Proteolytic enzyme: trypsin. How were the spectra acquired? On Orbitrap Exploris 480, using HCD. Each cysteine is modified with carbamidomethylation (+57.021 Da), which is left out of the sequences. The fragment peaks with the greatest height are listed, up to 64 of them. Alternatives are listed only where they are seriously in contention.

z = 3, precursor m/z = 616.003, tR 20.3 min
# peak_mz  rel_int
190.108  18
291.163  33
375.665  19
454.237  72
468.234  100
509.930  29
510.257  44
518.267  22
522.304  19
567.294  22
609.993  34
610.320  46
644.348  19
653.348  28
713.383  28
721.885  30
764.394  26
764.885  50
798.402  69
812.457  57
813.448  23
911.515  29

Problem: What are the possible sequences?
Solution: RVELENGHVVTAHISGK, probability 99%

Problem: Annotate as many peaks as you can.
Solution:
y3 291.163
b8^2 468.234
b10^2 567.294
parent-H2O^3 609.993
y12^2 610.320
b12-H2O^2 644.348
b12^2 653.348
y7 713.383
b13^2 721.885
b7 798.402
y8 812.457
y9 911.515

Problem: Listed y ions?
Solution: y3, y7, y8, y9 and y12.

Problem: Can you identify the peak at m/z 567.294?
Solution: m/z 567.294 is assigned as b10^2, that is, the first 10 residues (RVELENGHVV), charge 2+.

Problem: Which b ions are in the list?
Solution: b7, b8, b10, b12 and b13.